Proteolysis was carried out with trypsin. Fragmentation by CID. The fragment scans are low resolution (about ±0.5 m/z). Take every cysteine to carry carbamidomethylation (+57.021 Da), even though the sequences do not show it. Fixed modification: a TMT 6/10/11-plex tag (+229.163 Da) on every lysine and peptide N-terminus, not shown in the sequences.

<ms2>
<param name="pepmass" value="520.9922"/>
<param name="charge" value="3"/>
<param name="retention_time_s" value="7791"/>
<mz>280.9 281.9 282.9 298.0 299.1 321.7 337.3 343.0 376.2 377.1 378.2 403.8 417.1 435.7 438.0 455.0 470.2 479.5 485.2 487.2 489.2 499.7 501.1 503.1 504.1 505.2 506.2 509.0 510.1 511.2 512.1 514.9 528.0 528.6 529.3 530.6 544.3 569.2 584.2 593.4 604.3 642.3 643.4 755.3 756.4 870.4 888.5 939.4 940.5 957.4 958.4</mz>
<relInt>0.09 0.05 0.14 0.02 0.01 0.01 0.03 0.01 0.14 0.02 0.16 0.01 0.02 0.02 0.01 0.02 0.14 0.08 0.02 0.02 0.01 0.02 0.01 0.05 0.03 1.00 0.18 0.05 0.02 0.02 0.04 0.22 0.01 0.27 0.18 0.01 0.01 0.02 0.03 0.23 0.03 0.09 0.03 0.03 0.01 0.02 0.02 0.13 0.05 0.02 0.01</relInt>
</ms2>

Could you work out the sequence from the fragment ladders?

The neutral mass calculated from the precursor m/z 520.9922 and charge 3+ is 1559.955 Da.

Here is the y series, read from the C-terminus and starting from water plus a proton (19.018):
y1 376.2: +357.2 = K(+229.16)
y2 505.2: +129.0 = E
y3 604.3: +99.1 = V
From the last y ion to the whole peptide (MH+): 956.7 = an unassigned stretch

With a proton (1.007) as the starting point, the b ladder from the N-terminus reads:
b(n) 529.3: +528.3 = a gap, perhaps L/I + W, after taking off the terminal +229.16
b(n) 642.3: +113.0 = L/I
b(n) 755.3: +113.0 = L/I
b(n) 870.4: +115.1 = D
b(n) 957.4: +87.0 = S
Remainder from the last b ion to MH+ minus water: 585.6 = an unassigned stretch

Putting the steps together: (528.3 Da)LLDSVEK. This is not a full sequence. Any L could be I.

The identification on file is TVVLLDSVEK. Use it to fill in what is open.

(tmt)-TVV accounts for the 528.3 gap (calc. 528.347).
The peptide's calculated mass is 1559.954 Da.

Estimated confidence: 99%
Identified fragments:
376.2 y1+
377.1 y1+ iso1
378.2 b5++
435.7 b6++
470.2 b7-H2O++
479.5 b7++
487.2 y2-H2O+
505.2 y2+
506.2 y2+ iso1
511.2 b3-H2O+
514.9 p-H2O+++
528.6 b8++
529.3 b3+
584.2 b9-H2O++
593.4 b9++
604.3 y3+
642.3 b4+
643.4 b4+ iso1
755.3 b5+
756.4 b5+ iso1
870.4 b6+
939.4 b7-H2O+
940.5 b7-H2O+ iso1
957.4 b7+
958.4 b7+ iso1